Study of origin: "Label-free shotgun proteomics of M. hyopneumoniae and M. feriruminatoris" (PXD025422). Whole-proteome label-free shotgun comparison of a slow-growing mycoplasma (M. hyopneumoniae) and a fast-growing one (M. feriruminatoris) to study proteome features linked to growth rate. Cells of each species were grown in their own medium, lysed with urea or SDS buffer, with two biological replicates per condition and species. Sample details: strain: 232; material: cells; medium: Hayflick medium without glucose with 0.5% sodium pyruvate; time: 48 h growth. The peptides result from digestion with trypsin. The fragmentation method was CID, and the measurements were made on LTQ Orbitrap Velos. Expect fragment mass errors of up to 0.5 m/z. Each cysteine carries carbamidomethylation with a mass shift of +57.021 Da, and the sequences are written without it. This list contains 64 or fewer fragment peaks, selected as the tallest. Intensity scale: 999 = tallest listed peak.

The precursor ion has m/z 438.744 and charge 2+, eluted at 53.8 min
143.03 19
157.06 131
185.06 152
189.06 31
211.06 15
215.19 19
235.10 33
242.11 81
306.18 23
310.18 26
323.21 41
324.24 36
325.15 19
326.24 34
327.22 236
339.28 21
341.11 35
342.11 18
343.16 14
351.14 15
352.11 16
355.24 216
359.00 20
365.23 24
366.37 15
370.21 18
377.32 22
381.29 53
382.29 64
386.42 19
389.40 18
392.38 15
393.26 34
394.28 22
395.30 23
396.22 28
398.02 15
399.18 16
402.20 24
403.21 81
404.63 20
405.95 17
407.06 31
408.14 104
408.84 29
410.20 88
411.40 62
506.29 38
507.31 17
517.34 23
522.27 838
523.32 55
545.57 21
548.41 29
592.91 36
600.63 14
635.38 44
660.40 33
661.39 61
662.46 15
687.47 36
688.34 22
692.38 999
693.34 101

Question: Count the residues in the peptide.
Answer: A total of 8 residues.

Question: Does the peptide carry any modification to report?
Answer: No, nothing to report.

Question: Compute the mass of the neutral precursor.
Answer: A neutral mass of 875.473 Da follows from (m/z − 1.00728) × 2.

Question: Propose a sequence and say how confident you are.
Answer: ALGIPYDK, 95%

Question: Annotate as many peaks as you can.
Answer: 157.06 is a2+ | 185.06 is b2+ | 242.11 is b3+ | 327.22 is a4+ | 355.24 is b4+ | 403.21 is y7++ | 408.14 is y3-NH3+ | 522.27 is y4+ | 523.32 is y4+ iso1 | 635.38 is y5+ | 692.38 is y6+ | 693.34 is y6+ iso1

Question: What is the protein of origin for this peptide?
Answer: Sugar ABC transporter permease protein (mhp626, Q5ZZT1, Mesomycoplasma hyopneumoniae), residues 293 to 300.

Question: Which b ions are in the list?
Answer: b2, b3 and b4.